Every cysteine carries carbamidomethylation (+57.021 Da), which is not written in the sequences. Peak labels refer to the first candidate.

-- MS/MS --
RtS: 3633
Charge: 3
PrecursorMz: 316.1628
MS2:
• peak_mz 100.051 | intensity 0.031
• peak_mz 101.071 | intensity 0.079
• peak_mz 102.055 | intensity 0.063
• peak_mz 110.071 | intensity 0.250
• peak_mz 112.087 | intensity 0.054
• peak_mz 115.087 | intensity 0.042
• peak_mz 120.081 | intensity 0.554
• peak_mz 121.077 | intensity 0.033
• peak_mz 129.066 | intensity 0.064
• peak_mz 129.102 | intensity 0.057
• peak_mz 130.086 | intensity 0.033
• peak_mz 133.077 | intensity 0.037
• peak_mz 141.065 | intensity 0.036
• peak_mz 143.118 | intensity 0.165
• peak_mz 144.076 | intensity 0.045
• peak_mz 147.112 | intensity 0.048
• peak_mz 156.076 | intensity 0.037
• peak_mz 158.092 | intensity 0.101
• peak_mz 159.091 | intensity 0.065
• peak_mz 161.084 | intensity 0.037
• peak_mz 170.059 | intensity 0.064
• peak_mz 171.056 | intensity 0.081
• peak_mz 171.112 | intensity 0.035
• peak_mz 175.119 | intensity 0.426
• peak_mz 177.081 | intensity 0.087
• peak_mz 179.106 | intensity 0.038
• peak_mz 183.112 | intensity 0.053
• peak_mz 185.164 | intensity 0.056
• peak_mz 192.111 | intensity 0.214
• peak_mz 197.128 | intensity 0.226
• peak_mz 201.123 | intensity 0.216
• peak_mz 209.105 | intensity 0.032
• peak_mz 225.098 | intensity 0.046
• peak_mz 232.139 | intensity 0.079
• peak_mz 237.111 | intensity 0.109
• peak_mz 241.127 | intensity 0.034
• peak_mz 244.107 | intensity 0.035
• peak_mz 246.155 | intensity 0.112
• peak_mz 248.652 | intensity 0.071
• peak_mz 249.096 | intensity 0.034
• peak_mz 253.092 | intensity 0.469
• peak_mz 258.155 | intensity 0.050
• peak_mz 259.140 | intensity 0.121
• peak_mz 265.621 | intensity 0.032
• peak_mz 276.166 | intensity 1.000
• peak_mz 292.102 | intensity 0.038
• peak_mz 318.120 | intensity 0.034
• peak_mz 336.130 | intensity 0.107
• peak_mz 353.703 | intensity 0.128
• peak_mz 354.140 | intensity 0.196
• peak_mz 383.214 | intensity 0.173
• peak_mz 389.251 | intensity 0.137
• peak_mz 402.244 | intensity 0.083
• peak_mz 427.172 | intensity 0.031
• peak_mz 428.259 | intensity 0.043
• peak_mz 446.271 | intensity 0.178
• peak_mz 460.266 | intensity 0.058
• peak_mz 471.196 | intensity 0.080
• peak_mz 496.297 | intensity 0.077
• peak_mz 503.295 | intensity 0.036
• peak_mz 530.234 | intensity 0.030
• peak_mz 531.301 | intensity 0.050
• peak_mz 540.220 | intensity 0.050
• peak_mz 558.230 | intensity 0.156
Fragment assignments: 175.12: y(1); 276.17: y(2); 389.25: y(3); 446.27: y(4); 253.09: b(2); 354.14: b(3); 558.23: b(5); 158.09: y(1)-NH3; 258.16: y(2)-H2O; 259.14: y(2)-NH3; 428.26: y(4)-H2O; 336.13: b(3)-H2O; 540.22: b(5)-H2O; 225.10: a(2); 530.23: a(5); 143.12: GI-CO internal; 171.11: GI internal; 110.07: imm H; 112.09: imm R-NH3; 120.08: imm F
Call: DHTFGITR (prob. 99%)
Mods: none | Elemental formula: C41H63N13O13 | Mass error: -0.3 ppm | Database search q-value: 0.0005 | Protein's organism: Physcomitrium patens | Observed mass: 945.467 Da

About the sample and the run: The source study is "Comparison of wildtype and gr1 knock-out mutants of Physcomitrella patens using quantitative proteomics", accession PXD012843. The analysed material came from Physcomitrium patens. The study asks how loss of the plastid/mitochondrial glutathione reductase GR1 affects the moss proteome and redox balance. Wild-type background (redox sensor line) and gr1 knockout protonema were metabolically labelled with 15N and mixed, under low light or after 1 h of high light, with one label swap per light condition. The sample: material: protonema; treatment: high light; time: 1 h; mixed genotypes: wild type background (plastid roGFP2 sensor line) and gr1 knockout. The protease here was trypsin. For these measurements the instrument was Q Exactive and fragmentation was done by HCD.